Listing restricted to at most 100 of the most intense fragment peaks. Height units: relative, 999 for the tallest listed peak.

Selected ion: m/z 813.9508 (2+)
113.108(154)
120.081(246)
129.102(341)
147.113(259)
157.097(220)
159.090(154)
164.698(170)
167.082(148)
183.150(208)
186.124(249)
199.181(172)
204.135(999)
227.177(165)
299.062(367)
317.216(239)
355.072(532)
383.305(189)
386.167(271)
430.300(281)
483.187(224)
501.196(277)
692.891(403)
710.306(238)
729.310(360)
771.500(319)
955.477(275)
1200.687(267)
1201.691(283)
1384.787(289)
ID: (ac)-SIPSNSDIDLLLIGK, 0.99
Chemical formula: C72H123N17O25
Calculated monoisotopic mass: 1625.8876 Da
Bond coverage: 7 of 14
Protein match: AIG1-type G domain-containing protein (RRG08_062484, A0AAE0YJK3)
Protein's organism: Elysia crispata
Observed mass: 1625.887 Da
Order not fixed by the main ion series: S1-I2, P3-S4, N5-I8, D9-L11
Assigned peaks: 147.113 y1; 204.135 y2; 317.216 y3; 430.300 y4; 771.500 y7; 1200.687 y11; 1384.787 y13; 692.891 y13^2; 129.102 y1-H2O; 186.124 y2-H2O; 386.167 int. PSNS; 501.196 int. PSNSD; 1201.691 y11 M+1

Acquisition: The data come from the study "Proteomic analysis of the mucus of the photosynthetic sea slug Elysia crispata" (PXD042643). Organism of origin: Elysia crispata. Sample conditions: material: mucus; time: adult. Digestion enzyme: trypsin. Acquisition details: instrument Q Exactive, fragmentation HCD.